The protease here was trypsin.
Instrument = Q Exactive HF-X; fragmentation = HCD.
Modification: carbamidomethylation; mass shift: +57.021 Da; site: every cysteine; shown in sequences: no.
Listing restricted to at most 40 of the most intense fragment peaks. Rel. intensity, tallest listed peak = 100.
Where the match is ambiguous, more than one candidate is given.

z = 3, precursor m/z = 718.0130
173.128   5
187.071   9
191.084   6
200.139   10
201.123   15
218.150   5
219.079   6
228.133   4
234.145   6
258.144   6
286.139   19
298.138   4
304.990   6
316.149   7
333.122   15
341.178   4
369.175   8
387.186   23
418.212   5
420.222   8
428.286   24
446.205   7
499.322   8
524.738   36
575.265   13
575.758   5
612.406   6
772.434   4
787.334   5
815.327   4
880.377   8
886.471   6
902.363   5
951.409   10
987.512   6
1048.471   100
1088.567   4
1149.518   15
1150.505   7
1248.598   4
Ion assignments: 218.150 = y2; 428.286 = y4; 499.322 = y5; 612.406 = y6; 772.434 = y7; 886.471 = y8; 987.512 = y9; 1088.567 = y10; 1248.598 = y11; 446.205 = b4; 200.139 = y2-H2O; 201.123 = y2-NH3; 418.212 = a4
Best candidate: TMNVVSNASCTTNCLAPIAK, near certain
Monoisotopic mass: 2151.0122 Da | Precursor mass error: +2.3 ppm | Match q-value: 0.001 | Precursor neutral mass: 2151.017 Da | Residues whose order the peaks leave open: T1-V4, V5-S9, P17-I18, A19-K20